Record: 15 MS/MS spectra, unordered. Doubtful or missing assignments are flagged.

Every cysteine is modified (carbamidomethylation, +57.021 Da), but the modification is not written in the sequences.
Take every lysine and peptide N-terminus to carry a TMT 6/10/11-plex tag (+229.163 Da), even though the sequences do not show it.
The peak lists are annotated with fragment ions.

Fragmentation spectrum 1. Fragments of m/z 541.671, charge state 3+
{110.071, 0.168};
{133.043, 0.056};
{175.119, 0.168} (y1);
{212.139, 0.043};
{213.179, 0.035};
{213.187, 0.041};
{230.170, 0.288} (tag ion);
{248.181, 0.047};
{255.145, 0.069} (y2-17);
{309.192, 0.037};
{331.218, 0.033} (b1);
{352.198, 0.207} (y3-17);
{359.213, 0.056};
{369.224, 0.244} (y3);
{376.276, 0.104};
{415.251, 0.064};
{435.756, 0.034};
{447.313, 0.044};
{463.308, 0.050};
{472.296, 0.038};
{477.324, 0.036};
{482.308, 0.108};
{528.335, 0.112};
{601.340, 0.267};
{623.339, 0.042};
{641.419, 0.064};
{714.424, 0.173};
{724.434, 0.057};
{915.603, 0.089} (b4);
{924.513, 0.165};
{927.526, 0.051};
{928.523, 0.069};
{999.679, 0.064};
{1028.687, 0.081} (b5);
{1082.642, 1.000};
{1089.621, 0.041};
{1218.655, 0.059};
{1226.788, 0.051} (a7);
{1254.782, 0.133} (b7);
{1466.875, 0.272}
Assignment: TNLKLPEPPR, probability 0.99

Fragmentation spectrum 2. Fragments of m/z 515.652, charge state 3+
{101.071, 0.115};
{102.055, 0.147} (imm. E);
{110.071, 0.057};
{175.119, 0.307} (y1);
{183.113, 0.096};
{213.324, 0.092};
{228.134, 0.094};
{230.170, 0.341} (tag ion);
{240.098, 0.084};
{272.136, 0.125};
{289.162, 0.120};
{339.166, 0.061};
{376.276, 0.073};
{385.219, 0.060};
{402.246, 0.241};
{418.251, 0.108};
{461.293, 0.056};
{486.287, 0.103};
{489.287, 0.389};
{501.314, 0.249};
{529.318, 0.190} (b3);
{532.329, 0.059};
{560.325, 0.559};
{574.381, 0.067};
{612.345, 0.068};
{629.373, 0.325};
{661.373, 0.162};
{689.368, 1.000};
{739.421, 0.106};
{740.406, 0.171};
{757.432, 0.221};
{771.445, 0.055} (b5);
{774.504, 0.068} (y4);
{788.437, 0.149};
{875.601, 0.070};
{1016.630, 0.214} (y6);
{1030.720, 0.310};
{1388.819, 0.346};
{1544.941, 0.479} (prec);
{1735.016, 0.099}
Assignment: PTTLELKER, probability 0.55; else none of these, probability 0.45

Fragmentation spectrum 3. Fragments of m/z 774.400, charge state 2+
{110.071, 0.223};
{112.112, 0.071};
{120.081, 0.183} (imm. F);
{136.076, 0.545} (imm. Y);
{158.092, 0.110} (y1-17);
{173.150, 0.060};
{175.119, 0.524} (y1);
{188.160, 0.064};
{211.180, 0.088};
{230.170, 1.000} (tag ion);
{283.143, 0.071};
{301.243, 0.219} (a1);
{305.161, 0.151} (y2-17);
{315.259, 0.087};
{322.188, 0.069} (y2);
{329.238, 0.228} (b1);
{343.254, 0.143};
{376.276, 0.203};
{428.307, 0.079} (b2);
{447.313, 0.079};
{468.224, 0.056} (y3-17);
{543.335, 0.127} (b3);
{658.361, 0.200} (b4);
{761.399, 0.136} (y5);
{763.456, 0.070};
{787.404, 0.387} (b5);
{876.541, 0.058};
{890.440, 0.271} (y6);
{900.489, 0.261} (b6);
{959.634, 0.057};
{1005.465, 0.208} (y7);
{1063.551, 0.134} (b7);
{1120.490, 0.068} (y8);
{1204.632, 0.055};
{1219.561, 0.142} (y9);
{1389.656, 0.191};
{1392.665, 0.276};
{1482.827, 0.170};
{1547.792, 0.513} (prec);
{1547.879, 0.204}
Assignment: VVDDEIYYFR, probability 0.99

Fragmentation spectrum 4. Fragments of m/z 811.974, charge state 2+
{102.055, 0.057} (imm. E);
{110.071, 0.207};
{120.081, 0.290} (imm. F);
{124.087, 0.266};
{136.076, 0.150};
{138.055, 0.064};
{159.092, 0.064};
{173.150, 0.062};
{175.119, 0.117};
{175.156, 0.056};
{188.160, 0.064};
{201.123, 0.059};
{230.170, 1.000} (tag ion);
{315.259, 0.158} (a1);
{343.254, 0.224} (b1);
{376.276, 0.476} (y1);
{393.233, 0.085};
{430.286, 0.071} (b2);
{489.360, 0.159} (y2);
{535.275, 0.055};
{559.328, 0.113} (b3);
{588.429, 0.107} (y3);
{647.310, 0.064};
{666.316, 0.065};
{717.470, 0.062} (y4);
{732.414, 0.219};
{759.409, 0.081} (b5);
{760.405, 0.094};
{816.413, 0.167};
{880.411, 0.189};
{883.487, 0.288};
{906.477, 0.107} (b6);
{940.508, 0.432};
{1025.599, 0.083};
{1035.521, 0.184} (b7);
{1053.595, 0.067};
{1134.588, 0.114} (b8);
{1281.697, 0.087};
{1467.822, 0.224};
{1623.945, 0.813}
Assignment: LSEAEFEVLK, probability 0.99

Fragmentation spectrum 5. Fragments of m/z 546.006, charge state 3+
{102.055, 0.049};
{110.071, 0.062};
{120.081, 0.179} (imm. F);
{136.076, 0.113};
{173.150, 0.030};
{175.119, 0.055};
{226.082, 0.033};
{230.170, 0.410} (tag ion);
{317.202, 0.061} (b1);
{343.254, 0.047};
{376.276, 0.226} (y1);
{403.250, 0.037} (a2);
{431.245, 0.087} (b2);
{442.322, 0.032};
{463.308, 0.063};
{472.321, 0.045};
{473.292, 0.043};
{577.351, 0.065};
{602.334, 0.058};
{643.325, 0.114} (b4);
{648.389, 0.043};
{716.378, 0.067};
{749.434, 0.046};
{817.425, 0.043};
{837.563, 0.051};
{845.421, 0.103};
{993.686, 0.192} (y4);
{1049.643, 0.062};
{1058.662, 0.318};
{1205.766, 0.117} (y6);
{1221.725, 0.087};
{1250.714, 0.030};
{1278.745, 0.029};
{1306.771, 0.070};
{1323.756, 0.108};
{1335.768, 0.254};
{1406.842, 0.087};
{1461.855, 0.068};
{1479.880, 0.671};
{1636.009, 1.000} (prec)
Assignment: SNPDFLKK, probability 0.95

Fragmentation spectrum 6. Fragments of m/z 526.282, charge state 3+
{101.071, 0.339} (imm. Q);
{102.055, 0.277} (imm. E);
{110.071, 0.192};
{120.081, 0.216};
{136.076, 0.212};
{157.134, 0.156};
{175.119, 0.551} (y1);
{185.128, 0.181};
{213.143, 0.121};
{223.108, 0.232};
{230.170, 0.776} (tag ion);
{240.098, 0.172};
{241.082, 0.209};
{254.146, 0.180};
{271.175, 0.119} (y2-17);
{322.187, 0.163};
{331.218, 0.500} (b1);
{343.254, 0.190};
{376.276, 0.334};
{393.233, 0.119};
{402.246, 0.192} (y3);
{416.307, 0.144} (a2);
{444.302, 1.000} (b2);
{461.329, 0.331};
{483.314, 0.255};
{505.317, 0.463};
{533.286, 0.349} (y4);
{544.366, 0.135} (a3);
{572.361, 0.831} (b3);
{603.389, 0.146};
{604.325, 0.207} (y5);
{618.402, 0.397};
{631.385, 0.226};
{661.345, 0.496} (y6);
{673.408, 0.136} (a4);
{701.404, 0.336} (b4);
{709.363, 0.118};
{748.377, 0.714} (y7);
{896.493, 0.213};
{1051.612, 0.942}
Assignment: TLQEQSGAMNIR, probability 0.99

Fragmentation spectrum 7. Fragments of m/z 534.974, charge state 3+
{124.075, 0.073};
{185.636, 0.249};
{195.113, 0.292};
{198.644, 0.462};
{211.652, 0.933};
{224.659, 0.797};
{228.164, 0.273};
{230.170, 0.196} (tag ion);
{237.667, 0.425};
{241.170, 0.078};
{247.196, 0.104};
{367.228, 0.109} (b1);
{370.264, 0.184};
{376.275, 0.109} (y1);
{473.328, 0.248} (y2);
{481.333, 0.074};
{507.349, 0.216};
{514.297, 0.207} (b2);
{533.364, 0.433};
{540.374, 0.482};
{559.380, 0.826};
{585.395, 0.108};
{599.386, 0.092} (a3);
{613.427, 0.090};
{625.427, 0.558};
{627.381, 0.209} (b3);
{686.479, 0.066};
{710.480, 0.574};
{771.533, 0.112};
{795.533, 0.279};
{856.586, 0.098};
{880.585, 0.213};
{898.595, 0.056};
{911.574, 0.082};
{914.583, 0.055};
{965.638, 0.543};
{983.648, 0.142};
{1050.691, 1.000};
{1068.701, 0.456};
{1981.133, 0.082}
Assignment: HFLIECTPK, probability 0.90

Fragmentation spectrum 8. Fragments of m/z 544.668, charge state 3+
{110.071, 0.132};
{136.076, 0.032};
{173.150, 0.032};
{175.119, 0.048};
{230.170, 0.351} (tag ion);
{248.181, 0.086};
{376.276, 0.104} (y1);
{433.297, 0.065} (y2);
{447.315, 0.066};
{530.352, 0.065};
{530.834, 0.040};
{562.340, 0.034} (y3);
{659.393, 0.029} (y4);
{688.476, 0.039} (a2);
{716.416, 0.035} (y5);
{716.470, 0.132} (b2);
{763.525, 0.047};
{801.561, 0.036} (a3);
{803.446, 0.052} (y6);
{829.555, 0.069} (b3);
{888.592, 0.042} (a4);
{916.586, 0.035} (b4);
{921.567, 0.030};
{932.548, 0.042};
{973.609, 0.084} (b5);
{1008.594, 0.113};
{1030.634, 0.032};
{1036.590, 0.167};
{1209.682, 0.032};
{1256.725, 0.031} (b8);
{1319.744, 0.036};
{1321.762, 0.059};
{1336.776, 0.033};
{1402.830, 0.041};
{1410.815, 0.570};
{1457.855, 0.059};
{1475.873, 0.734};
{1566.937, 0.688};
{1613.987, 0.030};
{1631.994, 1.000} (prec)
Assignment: KELSGPEGK, probability 0.90

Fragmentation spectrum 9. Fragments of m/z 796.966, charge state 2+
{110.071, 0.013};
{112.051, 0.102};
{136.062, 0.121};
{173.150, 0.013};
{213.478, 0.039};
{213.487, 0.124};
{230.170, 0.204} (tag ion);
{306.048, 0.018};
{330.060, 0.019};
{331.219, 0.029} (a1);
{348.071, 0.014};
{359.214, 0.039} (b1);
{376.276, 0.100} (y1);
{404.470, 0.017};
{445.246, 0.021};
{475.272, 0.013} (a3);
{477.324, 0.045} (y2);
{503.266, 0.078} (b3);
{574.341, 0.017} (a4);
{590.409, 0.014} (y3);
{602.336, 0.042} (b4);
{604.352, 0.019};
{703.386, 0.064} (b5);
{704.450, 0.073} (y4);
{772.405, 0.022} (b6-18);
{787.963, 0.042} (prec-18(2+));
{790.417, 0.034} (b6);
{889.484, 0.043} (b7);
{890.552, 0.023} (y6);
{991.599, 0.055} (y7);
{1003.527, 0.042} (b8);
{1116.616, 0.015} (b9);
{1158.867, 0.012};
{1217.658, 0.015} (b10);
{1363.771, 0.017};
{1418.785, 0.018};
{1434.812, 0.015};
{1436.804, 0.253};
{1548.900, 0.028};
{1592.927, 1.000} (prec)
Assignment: EGSVTSVNLTK, probability 0.99

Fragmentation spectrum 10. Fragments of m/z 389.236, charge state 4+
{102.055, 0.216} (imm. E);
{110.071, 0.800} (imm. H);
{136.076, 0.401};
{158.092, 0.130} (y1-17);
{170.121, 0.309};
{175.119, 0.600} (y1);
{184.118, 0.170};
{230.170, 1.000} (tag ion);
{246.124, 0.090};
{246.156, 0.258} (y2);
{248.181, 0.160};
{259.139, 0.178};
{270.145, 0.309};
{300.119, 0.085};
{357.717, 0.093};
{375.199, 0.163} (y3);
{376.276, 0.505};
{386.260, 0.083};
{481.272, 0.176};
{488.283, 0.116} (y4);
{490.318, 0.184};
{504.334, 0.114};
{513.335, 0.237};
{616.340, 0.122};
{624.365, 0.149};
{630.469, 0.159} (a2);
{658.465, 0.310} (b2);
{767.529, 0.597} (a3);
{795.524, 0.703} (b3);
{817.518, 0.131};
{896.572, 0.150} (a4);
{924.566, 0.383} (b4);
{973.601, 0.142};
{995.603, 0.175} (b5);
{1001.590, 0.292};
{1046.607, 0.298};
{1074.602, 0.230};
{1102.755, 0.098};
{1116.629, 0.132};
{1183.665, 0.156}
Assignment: KAHEAALEAR, probability 0.99

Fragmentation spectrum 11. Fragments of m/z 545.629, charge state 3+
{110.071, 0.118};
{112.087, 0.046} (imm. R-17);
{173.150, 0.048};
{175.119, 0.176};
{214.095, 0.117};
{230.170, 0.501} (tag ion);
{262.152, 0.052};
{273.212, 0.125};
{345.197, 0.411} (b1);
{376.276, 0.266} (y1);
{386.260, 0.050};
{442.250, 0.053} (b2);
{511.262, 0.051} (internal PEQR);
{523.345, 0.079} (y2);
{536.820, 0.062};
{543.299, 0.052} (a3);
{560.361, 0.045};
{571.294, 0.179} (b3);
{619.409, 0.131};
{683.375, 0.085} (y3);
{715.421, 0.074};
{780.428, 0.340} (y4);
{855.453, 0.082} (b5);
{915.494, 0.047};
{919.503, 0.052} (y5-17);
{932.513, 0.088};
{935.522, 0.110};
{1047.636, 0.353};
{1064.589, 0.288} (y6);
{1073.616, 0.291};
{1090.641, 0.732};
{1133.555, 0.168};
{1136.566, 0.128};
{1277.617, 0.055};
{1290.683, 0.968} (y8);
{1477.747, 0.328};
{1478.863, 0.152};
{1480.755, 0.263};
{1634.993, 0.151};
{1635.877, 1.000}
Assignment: DPEQRPCFK, probability 0.99

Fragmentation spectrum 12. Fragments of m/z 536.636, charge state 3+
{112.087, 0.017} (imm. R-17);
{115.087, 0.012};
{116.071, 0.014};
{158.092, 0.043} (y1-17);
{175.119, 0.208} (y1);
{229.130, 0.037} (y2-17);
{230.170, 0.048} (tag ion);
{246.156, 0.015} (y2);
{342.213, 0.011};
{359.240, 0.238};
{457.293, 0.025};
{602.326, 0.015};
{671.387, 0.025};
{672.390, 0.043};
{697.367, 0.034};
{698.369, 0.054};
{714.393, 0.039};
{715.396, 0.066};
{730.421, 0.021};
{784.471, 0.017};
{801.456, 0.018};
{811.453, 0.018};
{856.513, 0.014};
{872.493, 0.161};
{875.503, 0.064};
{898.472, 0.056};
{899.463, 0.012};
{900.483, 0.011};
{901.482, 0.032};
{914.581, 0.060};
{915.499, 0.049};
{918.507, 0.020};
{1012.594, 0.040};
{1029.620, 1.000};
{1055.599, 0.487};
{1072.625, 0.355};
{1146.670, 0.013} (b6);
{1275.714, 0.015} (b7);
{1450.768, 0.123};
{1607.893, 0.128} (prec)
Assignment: LKASCQESAR, probability 0.90

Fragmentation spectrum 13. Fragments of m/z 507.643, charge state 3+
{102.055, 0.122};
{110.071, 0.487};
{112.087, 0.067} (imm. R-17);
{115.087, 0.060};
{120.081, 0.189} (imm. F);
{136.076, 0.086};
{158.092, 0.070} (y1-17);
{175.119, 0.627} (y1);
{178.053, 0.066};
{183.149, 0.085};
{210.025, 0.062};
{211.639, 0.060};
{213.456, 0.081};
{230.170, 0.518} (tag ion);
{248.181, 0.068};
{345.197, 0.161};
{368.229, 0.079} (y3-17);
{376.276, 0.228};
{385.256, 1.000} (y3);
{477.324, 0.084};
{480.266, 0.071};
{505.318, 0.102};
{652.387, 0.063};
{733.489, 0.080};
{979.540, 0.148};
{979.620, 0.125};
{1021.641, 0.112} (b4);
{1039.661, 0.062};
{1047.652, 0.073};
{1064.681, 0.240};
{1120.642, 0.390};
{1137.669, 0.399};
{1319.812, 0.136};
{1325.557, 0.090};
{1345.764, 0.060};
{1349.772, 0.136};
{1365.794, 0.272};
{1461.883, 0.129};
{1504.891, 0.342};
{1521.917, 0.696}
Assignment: KFMRDPIR, probability 0.90

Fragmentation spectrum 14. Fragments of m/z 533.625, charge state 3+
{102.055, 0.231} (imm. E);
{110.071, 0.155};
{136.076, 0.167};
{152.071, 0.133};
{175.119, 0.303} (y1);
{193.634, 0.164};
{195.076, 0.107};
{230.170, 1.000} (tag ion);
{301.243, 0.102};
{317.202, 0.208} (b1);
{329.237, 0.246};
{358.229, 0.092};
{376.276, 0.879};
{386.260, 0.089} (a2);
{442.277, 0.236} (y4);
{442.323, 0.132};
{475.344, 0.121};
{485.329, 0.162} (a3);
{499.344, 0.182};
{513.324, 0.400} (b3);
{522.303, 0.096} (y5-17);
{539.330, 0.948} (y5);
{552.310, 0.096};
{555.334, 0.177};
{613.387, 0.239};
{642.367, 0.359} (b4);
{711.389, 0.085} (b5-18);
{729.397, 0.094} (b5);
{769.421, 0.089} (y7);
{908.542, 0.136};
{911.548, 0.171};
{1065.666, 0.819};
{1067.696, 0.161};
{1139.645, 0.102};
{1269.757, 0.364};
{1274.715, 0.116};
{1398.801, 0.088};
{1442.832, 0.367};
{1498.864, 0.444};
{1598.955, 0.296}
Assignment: SPVESTTEPPAVR, probability 0.99

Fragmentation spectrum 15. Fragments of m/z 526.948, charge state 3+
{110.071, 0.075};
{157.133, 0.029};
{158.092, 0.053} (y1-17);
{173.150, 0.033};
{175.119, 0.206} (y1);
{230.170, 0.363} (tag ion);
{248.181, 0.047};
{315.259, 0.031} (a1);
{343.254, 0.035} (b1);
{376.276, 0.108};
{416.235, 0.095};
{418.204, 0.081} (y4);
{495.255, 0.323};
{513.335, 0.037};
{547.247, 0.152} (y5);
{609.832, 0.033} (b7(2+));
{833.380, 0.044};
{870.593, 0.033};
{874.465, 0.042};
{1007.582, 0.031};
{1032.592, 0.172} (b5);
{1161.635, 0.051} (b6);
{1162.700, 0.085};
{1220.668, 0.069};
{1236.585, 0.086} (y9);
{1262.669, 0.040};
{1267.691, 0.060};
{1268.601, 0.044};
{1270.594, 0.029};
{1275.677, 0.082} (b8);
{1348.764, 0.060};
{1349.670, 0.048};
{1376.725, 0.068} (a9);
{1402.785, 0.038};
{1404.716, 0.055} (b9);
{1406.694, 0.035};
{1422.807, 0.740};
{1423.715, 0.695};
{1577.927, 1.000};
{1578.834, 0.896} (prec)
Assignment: ICKGDEGGER, probability 0.99

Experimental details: Biological source: Homo sapiens. The sample was digested using trypsin. Instrument = Q Exactive HF-X. Fragment m/z values are singly charged equivalents where a charge could be assigned, and as recorded otherwise.